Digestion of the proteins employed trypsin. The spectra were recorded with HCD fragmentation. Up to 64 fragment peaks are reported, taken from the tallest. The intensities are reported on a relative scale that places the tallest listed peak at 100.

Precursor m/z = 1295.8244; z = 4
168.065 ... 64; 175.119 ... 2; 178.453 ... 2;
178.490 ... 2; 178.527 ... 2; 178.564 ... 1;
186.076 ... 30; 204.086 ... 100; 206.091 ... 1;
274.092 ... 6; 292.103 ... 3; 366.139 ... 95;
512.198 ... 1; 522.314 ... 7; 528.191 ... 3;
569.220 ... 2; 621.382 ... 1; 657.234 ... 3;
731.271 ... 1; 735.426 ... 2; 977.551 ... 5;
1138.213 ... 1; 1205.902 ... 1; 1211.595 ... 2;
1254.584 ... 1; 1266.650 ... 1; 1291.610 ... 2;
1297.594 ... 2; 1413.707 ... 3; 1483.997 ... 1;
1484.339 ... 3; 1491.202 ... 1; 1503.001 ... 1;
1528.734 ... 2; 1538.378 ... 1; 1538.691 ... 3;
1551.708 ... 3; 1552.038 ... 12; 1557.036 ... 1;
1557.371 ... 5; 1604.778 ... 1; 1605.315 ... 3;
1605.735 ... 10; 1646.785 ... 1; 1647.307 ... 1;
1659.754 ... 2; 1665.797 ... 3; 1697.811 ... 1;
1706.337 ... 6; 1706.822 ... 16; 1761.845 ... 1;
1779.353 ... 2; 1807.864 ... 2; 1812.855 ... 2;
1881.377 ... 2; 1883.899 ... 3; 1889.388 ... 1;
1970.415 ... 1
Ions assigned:
175.119,y1
522.314,y4
621.382,y5
735.426,y6
977.551,y8
1266.650,y11
1413.707,y12
1528.734,y13
1665.797,y14
1812.855,y15
1883.899,y16
1211.595,y21^2
1291.610,y22^2
1491.202,y26^2
168.065,HexNAc-2H2O
186.076,HexNAc-H2O
204.086,HexNAc
366.139,HexHexNAc
512.198,HexHexNAcFuc
528.191,Hex2HexNAc
1604.778,Y0^2
1779.353,Y1+Fuc^2
1807.864,Y2^2
Best hit: INGTQIC(cam)PNDLVAFHDFSSDLENVPHLR with an N-glycan of about 1972 Da, composition not settled
Estimated probability: 90%